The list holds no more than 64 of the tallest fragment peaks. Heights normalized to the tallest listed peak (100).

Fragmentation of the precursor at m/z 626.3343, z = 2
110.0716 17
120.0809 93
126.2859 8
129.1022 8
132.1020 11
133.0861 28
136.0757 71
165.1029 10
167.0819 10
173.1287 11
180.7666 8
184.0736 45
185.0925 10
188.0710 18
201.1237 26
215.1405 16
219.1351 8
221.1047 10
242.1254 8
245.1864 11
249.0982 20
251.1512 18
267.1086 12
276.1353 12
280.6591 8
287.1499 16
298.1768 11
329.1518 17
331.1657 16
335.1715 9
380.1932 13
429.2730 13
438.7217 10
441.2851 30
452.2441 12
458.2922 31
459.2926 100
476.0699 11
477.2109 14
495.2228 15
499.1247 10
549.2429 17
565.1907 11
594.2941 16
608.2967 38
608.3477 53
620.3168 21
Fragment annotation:
y1	132.10
y2	245.19
y4	429.27
b2	267.11
b3	380.19
b4	495.22
b2-H2O	249.10
b4-H2O	477.21
imm(H)	110.07
Proposed sequence: EHIDINTPSLL
Certainty: almost certain, 99%
Competing matches: none
PTMs: none; Formula: C55H90N14O19; Calculated mass: 1250.6507 Da; Bonds covered: 6 of 10; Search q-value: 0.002; Source protein: Arrestin domain-containing protein 3 (ARRDC3, Q96B67); Protein's organism: Homo sapiens; Precursor neutral mass: 1250.654 Da

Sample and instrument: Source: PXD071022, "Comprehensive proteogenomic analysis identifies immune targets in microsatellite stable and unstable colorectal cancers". Sample origin: Homo sapiens. Conditions of this sample: material: primary tumor tissue (colon); clinical group: colorectal adenocarcinoma; extract: HLA class I peptides (W6/32 immunoprecipitation). The peptides went into the measurement without being digested by a protease. Recorded on Orbitrap Ascend.